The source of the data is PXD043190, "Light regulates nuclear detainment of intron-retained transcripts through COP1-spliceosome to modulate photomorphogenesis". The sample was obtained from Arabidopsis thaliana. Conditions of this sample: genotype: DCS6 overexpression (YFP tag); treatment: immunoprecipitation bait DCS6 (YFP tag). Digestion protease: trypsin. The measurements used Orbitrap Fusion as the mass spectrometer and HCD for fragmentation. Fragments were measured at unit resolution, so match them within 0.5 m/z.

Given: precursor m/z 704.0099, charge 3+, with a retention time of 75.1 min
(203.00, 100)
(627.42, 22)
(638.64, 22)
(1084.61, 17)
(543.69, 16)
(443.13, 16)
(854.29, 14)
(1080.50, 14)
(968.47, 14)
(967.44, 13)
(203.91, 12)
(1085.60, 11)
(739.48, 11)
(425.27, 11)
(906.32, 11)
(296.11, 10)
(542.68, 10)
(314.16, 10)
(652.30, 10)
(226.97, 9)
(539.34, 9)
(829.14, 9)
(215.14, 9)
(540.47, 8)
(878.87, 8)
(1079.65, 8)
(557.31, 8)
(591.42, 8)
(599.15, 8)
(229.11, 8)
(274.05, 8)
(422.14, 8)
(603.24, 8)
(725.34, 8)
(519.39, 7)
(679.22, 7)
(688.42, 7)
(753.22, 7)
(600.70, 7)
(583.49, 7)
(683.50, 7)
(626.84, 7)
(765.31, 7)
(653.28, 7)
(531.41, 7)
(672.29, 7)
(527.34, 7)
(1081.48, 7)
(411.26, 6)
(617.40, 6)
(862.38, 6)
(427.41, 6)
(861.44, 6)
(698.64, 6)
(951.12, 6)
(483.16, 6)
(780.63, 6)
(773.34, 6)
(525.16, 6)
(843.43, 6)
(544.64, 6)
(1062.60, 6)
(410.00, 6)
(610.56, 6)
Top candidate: SDPPQITDILSNPESEIAPS - 99%
Modified residues: none
Elemental formula: C90H144N22O36
Monoisotopic mass: 2109.0114 Da
Precursor mass error: -1.7 ppm
Explained intensity: 27%
Bond coverage: 7 of 19
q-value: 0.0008
Neutral mass: 2109.008 Da
Termini: one end was not made by the enzyme
Order taken from the database: S1-Q5, I6-D8, S11-E14, S15-E16, A18-S20
Fragment matches: [(274.05, "y3"), (603.24, "y6"), (525.16, "b5"), (854.29, "b8"), (967.44, "b9"), (1080.50, "b10"), (862.38, "b16^2"), (203.00, "b2 or y2"), (1081.48, "b10 13C")]